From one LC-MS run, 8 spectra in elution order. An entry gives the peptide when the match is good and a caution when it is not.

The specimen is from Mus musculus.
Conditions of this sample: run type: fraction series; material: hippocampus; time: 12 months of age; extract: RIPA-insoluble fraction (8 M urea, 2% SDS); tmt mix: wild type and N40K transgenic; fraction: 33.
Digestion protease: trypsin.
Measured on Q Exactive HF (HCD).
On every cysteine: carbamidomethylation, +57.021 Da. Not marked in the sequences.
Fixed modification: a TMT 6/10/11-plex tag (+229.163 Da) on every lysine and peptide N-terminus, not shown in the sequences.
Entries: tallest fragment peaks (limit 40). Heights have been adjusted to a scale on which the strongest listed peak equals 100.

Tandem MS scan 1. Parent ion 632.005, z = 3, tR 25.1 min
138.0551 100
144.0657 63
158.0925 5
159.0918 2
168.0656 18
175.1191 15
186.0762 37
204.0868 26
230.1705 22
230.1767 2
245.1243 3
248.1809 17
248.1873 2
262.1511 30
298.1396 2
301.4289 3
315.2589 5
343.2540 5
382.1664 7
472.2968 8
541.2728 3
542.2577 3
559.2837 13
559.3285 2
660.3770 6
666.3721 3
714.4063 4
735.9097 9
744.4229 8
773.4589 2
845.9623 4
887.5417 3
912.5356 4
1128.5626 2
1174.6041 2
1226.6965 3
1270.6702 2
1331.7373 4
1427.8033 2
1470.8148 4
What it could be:
1. LESTLRPAESR and O-linked sugar of composition HexNAc2 (+406.159 Da), position not fixed by the fragments 90%
Marked peaks:
| m/z | ion |
|---|---|
| 175.1191 | y1 |
| 262.1511 | y2 |
| 559.2837 | y5 |
| 343.2540 | b1 |
| 472.2968 | b2 |
| 559.3285 | b3 |
| 660.3770 | b4 |
| 773.4589 | b5 |
| 1226.6965 | b9 |
| 158.0925 | y1-NH3 |
| 245.1243 | y2-NH3 |
| 541.2728 | y5-H2O |
| 542.2577 | y5-NH3 |
| 1128.5626 | y10-NH3 |
| 912.5356 | b6-NH3 |
| 315.2589 | a1 |
| 138.0551 | HexNAc fragment |
| 144.0657 | HexNAc fragment |
| 168.0656 | HexNAc-2H2O |
| 186.0762 | HexNAc-H2O |
| 204.0868 | HexNAc |
| 744.4229 | Y0^2 |
| 845.9623 | Y1^2 |
| 298.1396 | internal PAE |
| 230.1705 | whole tag |

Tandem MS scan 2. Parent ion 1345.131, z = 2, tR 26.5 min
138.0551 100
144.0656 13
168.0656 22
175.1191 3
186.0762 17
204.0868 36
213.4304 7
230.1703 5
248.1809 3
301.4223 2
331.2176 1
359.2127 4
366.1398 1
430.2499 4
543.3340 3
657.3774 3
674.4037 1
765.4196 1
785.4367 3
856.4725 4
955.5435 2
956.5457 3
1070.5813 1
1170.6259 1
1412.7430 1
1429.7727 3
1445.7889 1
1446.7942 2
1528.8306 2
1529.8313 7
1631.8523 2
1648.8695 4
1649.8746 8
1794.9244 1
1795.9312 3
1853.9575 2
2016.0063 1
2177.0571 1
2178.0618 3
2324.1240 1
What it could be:
1. EALNQAVN(HexNAc3Hex3Fuc1)TTR with an M+2 precursor 90%
Formula: C105[13C]4H184N21[15N]O55
Bond coverage: 9 of 10
Marked peaks:
| m/z | ion |
|---|---|
| 175.1191 | y1 |
| 359.2127 | b1 |
| 430.2499 | b2 |
| 543.3340 | b3 |
| 657.3774 | b4 |
| 785.4367 | b5 |
| 856.4725 | b6 |
| 955.5435 | b7 |
| 1170.6259 | b9 |
| 331.2176 | a1 |
| 138.0551 | HexNAc fragment |
| 144.0656 | HexNAc fragment |
| 168.0656 | HexNAc-2H2O |
| 186.0762 | HexNAc-H2O |
| 204.0868 | HexNAc |
| 366.1398 | HexHexNAc |
| 1445.7889 | Y0 |
| 1648.8695 | Y1 |
| 1794.9244 | Y1+Fuc |
| 230.1703 | whole tag |
| 956.5457 | b7 M+1 |
| 1446.7942 | Y0 M+1 |
| 1649.8746 | Y1 M+1 |
| 1795.9312 | Y1+Fuc M+1 |

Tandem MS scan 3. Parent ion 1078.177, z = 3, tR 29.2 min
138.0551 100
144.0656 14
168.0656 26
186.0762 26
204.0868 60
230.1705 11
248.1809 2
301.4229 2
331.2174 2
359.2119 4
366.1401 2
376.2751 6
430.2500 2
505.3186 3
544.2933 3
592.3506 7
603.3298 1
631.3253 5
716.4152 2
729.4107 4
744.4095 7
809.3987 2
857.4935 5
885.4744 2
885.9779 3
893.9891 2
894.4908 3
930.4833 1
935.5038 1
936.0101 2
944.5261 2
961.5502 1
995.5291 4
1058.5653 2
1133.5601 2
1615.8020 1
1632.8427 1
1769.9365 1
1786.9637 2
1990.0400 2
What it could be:
1. EANSLLSNHSEK, glycosylated (about 1445 Da of glycan, composition uncertain), taking the precursor as the M+1 isotope peak 90%
Marked peaks:
| m/z | ion |
|---|---|
| 376.2751 | y1 |
| 505.3186 | y2 |
| 592.3506 | y3 |
| 729.4107 | y4 |
| 930.4833 | y6 |
| 359.2119 | b1 |
| 430.2500 | b2 |
| 544.2933 | b3 |
| 631.3253 | b4 |
| 744.4095 | b5 |
| 857.4935 | b6 |
| 944.5261 | b7 |
| 1058.5653 | b8 |
| 331.2174 | a1 |
| 603.3298 | a4 |
| 716.4152 | a5 |
| 138.0551 | HexNAc fragment |
| 144.0656 | HexNAc fragment |
| 168.0656 | HexNAc-2H2O |
| 186.0762 | HexNAc-H2O |
| 204.0868 | HexNAc |
| 366.1401 | HexHexNAc |
| 893.9891 | Y0^2 |
| 995.5291 | Y1^2 |
| 1786.9637 | Y0 |
| 1990.0400 | Y1 |
| 230.1705 | whole tag |
| 894.4908 | Y0^2 M+1 |

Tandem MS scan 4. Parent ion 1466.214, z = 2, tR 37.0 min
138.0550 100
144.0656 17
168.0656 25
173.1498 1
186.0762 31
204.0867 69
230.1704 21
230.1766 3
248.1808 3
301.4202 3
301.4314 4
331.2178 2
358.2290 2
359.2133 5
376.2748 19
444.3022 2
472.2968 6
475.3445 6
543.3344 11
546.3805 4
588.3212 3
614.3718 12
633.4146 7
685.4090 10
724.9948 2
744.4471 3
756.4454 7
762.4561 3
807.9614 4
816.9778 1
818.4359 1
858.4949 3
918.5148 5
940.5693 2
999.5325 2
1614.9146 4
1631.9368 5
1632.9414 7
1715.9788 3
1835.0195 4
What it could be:
1. ELAAAAN(HexNAc4Hex3)ESAVK with an M+1 precursor 90%
Formula: C115[13C]8H206N20[15N]2O58
Bond coverage: 11 of 11
Protein match: Laminin subunit alpha-1 (Lama1, P19137)
Protein positions: 2020-2031
Marked peaks:
| m/z | ion |
|---|---|
| 376.2748 | y1 |
| 475.3445 | y2 |
| 546.3805 | y3 |
| 633.4146 | y4 |
| 762.4561 | y5 |
| 359.2133 | b1 |
| 472.2968 | b2 |
| 543.3344 | b3 |
| 614.3718 | b4 |
| 685.4090 | b5 |
| 756.4454 | b6 |
| 999.5325 | b8 |
| 744.4471 | y5-H2O |
| 858.4949 | y6-H2O |
| 331.2178 | a1 |
| 444.3022 | a2 |
| 138.0550 | HexNAc fragment |
| 144.0656 | HexNAc fragment |
| 168.0656 | HexNAc-2H2O |
| 186.0762 | HexNAc-H2O |
| 204.0867 | HexNAc |
| 1631.9368 | Y0 |
| 1835.0195 | Y1 |
| 230.1704 | whole tag |
| 1632.9414 | Y0 M+1 |

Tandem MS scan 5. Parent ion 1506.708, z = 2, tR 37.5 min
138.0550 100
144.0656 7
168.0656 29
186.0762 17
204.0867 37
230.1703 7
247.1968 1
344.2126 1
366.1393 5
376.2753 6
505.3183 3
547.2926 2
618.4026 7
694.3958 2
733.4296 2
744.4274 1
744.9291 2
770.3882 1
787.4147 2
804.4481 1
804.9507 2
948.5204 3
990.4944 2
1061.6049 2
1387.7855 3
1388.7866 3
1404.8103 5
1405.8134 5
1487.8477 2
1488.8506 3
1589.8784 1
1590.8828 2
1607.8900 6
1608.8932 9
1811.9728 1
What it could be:
1. NISQDLEK, glycosylated (about 1607 Da of glycan, composition uncertain), taking the precursor as the M+1 isotope peak 90%
Marked peaks:
| m/z | ion |
|---|---|
| 376.2753 | y1 |
| 505.3183 | y2 |
| 618.4026 | y3 |
| 733.4296 | y4 |
| 948.5204 | y6 |
| 1061.6049 | y7 |
| 344.2126 | b1 |
| 787.4147 | b5 |
| 770.3882 | b5-NH3 |
| 138.0550 | HexNAc fragment |
| 144.0656 | HexNAc fragment |
| 168.0656 | HexNAc-2H2O |
| 186.0762 | HexNAc-H2O |
| 204.0867 | HexNAc |
| 366.1393 | HexHexNAc |
| 804.4481 | Y1^2 |
| 1404.8103 | Y0 |
| 1607.8900 | Y1 |
| 230.1703 | whole tag |
| 804.9507 | Y1^2 M+1 |
| 1405.8134 | Y0 M+1 |
| 1608.8932 | Y1 M+1 |

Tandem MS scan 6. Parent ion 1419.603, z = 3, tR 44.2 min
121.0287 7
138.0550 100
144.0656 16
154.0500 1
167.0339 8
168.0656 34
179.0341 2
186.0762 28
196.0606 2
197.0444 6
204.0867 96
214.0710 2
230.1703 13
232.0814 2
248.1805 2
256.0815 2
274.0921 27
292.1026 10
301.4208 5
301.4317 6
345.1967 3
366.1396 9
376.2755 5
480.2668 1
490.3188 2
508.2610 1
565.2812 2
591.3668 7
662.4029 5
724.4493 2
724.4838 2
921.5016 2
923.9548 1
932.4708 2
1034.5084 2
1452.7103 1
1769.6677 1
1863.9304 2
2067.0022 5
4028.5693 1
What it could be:
1. DYGNYTCVATNK plus an N-glycan near 2393 Da; its composition is open 90%
Marked peaks:
| m/z | ion |
|---|---|
| 376.2755 | y1 |
| 490.3188 | y2 |
| 591.3668 | y3 |
| 662.4029 | y4 |
| 921.5016 | y6 |
| 345.1967 | b1 |
| 508.2610 | b2 |
| 565.2812 | b3 |
| 480.2668 | a2 |
| 138.0550 | HexNAc fragment |
| 144.0656 | HexNAc fragment |
| 168.0656 | HexNAc-2H2O |
| 186.0762 | HexNAc-H2O |
| 204.0867 | HexNAc |
| 274.0921 | NeuAc-H2O |
| 292.1026 | NeuAc |
| 366.1396 | HexHexNAc |
| 932.4708 | Y0^2 |
| 1863.9304 | Y0 |
| 2067.0022 | Y1 |
| 230.1703 | whole tag |

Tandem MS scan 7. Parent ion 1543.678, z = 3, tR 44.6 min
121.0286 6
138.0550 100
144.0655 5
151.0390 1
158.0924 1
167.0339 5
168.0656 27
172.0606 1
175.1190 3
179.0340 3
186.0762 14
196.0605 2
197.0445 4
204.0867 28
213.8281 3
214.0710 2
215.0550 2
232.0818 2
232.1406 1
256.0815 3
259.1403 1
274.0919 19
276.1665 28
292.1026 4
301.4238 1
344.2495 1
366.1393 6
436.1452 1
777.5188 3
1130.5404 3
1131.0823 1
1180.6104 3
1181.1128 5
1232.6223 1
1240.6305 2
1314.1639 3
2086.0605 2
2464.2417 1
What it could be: no reliable match

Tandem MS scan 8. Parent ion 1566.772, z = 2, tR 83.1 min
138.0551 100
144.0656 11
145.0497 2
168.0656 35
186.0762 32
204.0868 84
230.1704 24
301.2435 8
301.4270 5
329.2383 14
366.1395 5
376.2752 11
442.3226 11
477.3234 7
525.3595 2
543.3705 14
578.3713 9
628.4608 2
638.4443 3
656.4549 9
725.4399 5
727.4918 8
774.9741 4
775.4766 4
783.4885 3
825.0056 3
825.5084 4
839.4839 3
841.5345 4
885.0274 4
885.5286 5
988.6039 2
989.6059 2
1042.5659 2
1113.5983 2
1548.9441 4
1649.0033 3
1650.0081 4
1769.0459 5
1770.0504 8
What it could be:
1. VLTLANFTTK with an N-glycan of about 1566 Da, composition not settled, taking the precursor as the M+1 isotope peak 90%
Marked peaks:
| m/z | ion |
|---|---|
| 376.2752 | y1 |
| 477.3234 | y2 |
| 578.3713 | y3 |
| 725.4399 | y4 |
| 839.4839 | y5 |
| 329.2383 | b1 |
| 442.3226 | b2 |
| 543.3705 | b3 |
| 656.4549 | b4 |
| 727.4918 | b5 |
| 841.5345 | b6 |
| 988.6039 | b7 |
| 525.3595 | b3-H2O |
| 638.4443 | b4-H2O |
| 301.2435 | a1 |
| 628.4608 | a4 |
| 138.0551 | HexNAc fragment |
| 144.0656 | HexNAc fragment |
| 168.0656 | HexNAc-2H2O |
| 186.0762 | HexNAc-H2O |
| 204.0868 | HexNAc |
| 366.1395 | HexHexNAc |
| 783.4885 | Y0^2 |
| 885.0274 | Y1^2 |
| 1769.0459 | Y1 |
| 230.1704 | whole tag |
| 885.5286 | Y1^2 M+1 |
| 989.6059 | b7 M+1 |
| 1770.0504 | Y1 M+1 |